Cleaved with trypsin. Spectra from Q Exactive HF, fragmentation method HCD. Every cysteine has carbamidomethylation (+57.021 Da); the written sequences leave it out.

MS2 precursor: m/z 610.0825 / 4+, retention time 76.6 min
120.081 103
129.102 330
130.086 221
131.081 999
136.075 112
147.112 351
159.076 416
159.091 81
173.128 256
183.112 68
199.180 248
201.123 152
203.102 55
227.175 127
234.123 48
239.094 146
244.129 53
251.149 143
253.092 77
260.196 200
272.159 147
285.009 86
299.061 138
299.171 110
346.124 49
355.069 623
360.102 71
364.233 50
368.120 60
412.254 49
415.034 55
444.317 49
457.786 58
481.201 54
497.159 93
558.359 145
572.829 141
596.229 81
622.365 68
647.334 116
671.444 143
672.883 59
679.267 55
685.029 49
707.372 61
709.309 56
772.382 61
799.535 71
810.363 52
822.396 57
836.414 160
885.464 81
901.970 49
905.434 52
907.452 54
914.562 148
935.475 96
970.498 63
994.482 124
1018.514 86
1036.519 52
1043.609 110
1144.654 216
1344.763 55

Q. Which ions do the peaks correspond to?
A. y1-H2O at 129.102 | y1-NH3 at 130.086 | a2 at 131.081 | y1 at 147.112 | b2 at 159.076 | VT-CO internal at 173.128 | VT-H2O internal at 183.112 | LI-CO internal at 199.180 | VT internal at 201.123 | LI internal at 227.175 | DK internal at 244.129 | LH internal at 251.149 | HD internal at 253.092 | y2 at 260.196 | b3 at 272.159 | INA internal at 299.171 | TED internal at 346.124 | DDE internal at 360.102 | ILH internal at 364.233 | HDD internal at 368.120 | INAL internal at 412.254 | y4 at 444.317 | y8++ at 457.786 | LHDD internal at 481.201 | HDDE internal at 497.159 | y5 at 558.359 | y10++ at 572.829 | y11++ at 622.365 | b12++ at 647.334 | y6 at 671.444 | y12++ at 672.883 | y18+++ at 685.029 | y7 at 799.535 | y16++ at 901.970 | y8 at 914.562 | y17++ at 970.498 | b9 at 994.482 | y9 at 1043.609 | y10 at 1144.654 | y12 at 1344.763

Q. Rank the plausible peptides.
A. SALILHDDEVTVTEDKINALIK
Probability: 0.99

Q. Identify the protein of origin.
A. Large ribosomal subunit protein P1 (Rplp1, P47955), residues 12 to 33.